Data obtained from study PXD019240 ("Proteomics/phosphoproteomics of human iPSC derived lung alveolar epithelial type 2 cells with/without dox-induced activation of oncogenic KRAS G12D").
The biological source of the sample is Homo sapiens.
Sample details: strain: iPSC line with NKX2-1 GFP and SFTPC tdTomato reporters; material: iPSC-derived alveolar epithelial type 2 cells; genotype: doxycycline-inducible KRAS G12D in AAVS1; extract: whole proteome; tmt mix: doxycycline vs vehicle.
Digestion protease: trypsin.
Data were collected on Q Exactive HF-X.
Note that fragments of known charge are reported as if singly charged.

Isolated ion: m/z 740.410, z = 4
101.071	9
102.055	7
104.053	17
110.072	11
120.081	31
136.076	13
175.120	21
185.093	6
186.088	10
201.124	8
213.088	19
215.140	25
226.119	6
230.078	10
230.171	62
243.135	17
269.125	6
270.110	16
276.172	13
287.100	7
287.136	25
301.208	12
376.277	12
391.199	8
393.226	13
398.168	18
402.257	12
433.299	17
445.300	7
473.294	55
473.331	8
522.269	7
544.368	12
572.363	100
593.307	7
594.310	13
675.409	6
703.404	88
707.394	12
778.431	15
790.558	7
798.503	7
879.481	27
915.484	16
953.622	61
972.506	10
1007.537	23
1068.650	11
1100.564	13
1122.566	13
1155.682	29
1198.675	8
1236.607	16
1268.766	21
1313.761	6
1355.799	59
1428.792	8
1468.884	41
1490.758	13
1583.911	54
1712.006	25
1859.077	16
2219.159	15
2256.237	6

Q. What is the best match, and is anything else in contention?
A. ATAVMPDGQFK[TMT6plex]DISLSDYK[TMT6plex]GK[TMT6plex]
How sure: 99%

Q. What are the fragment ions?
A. 376.28 [y1]; 433.30 [y2]; 790.56 [y3]; 953.62 [y4]; 1068.65 [y5]; 1155.68 [y6]; 1268.77 [y7]; 1355.80 [y8]; 1468.88 [y9]; 1583.91 [y10]; 1490.76 [b12]; 226.12 [b3-H2O]; 270.11 [internal-PDG]; 398.17 [internal-PDGQ]; 101.07 [immonium Q]; 104.05 [immonium M]; 120.08 [immonium F]; 136.08 [immonium Y]; 230.17 [intact tag]

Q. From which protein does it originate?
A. Peroxiredoxin-1 (PRDX1, Q06830), residues 17 to 37.

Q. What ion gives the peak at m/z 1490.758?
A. That's b12 at m/z 1490.758, in other words the first 12 residues (ATAVMPDGQFKD), charge 1+.

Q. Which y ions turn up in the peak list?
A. y1, y2, y3, y4, y5, y6, y7, y8, y9 and y10.

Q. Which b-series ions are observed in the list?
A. b12.